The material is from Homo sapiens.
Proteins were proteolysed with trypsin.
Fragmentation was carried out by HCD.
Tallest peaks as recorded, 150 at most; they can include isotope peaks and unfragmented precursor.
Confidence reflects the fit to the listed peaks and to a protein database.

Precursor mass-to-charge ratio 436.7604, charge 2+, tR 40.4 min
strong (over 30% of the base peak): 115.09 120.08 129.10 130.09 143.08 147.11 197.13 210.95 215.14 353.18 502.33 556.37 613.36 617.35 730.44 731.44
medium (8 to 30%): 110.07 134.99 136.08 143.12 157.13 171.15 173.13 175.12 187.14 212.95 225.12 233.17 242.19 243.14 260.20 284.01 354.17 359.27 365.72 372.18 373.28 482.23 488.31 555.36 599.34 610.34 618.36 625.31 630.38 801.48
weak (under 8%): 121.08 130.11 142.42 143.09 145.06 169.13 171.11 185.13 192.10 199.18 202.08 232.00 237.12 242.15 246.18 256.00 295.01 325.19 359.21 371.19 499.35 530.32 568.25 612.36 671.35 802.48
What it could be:
  AALN[+0.9840]ELLK (confidence 0.75)
  ELQELLK (confidence 0.25)
The evidence is split between these peptides.
Precursor neutral mass: 871.506 Da
Ion assignments for the first candidate:
115.09 a2
129.10 y1-H2O
130.09 y1-NH3
130.11 y1-H2O 13C
143.08 b2
147.11 y1
157.13 int(AL-CO)
185.13 int(AL)
215.14 int(EL-CO)
225.12 int(EL-H2O)
242.19 y2-H2O
243.14 int(EL)
260.20 y2
353.18 b4-H2O
354.17 b4-NH3
365.72 y6^2
371.19 b4
373.28 y3
482.23 b5-H2O
502.33 y4
599.34 y5-H2O
617.35 y5
618.36 y5 13C
730.44 y6
731.44 y6 13C
801.48 y7
802.48 y7 13C